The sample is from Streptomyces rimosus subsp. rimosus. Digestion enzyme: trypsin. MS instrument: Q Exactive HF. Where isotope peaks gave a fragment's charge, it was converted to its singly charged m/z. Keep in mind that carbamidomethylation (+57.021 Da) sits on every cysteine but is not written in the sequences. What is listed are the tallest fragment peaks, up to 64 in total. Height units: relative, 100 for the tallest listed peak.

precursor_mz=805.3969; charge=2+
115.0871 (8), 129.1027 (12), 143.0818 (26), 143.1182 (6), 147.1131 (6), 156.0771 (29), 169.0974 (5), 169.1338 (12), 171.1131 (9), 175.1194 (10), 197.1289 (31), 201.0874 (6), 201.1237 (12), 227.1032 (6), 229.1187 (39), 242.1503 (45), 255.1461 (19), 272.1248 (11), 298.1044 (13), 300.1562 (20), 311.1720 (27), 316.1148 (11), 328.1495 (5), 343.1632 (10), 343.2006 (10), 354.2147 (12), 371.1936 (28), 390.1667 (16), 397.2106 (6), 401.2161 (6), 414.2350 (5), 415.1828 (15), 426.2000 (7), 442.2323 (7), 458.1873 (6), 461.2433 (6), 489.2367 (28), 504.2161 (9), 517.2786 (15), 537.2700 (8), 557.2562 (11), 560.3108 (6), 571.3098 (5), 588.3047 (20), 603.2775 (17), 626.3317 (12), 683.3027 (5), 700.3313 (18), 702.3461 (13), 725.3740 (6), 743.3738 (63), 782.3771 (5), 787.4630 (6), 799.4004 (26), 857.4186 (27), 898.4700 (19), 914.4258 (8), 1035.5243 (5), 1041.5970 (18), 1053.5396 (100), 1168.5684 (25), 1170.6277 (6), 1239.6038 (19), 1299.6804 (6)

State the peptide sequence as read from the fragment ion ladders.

The 2+ precursor ion, m/z 805.3969, has neutral mass 1608.779 Da.

In the y series, reading runs from the C-terminus and begins at water plus a proton (19.018):
y1 156.0771: +137.0593 = H
y2 255.1461: +99.0690 = V
y3 354.2147: +99.0686 = V
y4 517.2786: +163.0639 = Y
y6 743.3738: +226.0952 = maybe E + P; order not shown
y7 857.4186: +114.0448 = N
y9 1053.5396: +196.1210 = maybe P + V; order not shown
y10 1168.5684: +115.0288 = D
y11 1239.6038: +71.0354 = A
From: last y ion; to: whole peptide (MH+); difference: 370.18 = an unresolved gap

The b-ion series, read from the N-terminus, with a start of 1.007 (one proton):
b2 143.0818: +142.0745 = perhaps A + A
b3 242.1503: +99.0685 = V
b4 371.1936: +129.0433 = E
b5 442.2323: +71.0387 = A
b6 557.2562: +115.0239 = D

Partial sequence: <gap 142.0745>VEAD<gap 196.1210>N<gap 226.0952>YVVH.

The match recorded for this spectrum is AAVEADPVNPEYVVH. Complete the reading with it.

142.0745 Da is AA, whose residues add up to 142.074.
196.1210 Da is PV, whose residues add up to 196.121.
226.0952 Da is PE, whose residues add up to 226.095.
The whole peptide comes to 1608.778 Da, against 1608.779 measured.

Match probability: 0.99
Peak labels:
a2 115.0871
b2 143.0818
internal-AV-CO 143.1182
y1 156.0771
internal-PV-CO 169.1338
internal-AV 171.1131
internal-PV 197.1289
internal-EA 201.0874
internal-VE-CO 201.1237
internal-PE 227.1032
internal-VE 229.1187
b3 242.1503
y2 255.1461
internal-EAD-H2O 298.1044
internal-AVE 300.1562
internal-PVN 311.1720
internal-EAD 316.1148
a4 343.2006
y3 354.2147
b4 371.1936
internal-PEY 390.1667
a5 414.2350
internal-VEAD 415.1828
internal-DPVN 426.2000
b5 442.2323
internal-PEYV 489.2367
y4 517.2786
internal-PVNPE 537.2700
b6 557.2562
internal-PEYVV 588.3047
internal-PVNPEY 700.3313
y6 743.3738
y7 857.4186
y9-H2O 1035.5243
y9 1053.5396
y10 1168.5684
y11 1239.6038